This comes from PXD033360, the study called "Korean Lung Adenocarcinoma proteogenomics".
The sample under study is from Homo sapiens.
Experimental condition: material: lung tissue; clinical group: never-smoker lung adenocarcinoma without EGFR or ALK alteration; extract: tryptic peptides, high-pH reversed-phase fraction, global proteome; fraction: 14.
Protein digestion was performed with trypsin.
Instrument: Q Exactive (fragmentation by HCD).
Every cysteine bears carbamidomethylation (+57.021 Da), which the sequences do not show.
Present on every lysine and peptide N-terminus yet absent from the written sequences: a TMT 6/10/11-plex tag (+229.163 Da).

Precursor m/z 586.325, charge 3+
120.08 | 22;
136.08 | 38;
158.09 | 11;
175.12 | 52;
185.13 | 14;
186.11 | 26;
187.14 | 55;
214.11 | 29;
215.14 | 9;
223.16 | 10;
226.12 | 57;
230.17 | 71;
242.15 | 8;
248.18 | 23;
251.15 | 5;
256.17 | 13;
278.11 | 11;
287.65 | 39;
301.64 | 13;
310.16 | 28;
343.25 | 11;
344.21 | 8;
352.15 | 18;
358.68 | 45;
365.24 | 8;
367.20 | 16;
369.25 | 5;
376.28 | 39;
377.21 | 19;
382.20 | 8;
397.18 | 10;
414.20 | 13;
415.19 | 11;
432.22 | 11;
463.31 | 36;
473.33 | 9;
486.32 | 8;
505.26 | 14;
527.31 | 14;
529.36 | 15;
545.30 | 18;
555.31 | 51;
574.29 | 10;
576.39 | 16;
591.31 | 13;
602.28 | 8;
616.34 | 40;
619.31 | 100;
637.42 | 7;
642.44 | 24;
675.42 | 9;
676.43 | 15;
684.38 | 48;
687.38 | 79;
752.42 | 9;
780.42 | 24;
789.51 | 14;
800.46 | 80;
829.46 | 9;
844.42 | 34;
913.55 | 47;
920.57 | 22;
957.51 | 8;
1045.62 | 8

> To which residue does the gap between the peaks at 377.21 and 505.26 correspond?
Gap of 128.05 observed, consistent with residue mass 128.06 for glutamine (Q).

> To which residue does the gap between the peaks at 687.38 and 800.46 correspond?
Here the gap is 113.08, a match for leucine or isoleucine (L/I) with its residue mass of 113.08.

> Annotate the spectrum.
* 175.12 = y1 +R
* 432.22 = y3 +QE
* 545.30 = y4 +L
* 616.34 = y5 +A
* 687.38 = y6 +A
* 800.46 = y7 +L
* 913.55 = y8 +I
* 377.21 = b1 +M[Oxidation]
* 505.26 = b2 +Q
* 619.31 = b3 +N
* 844.42 = b5 +PQ
* 957.51 = b6 +I
* 158.09 = y1-NH3
* 415.19 = y3-NH3
* 555.31 = b3-CH4SO
* 602.28 = b3-NH3
* 780.42 = b5-CH4SO
* 591.31 = a3
* 256.17 = int. LAA
* 369.25 = int. ILAA
* 230.17 = cleaved tag

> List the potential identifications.
1. M[Oxidation]QNPQILAALQER: near certain, 99%

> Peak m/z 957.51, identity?
m/z: 957.51 | Ion: b6 | Description: the first 6 residues (MQNPQI), charge 1+

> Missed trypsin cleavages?
None were missed.

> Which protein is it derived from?
Nucleosome assembly protein 1-like 1 (NAP1L1, P55209), residues 43 to 55.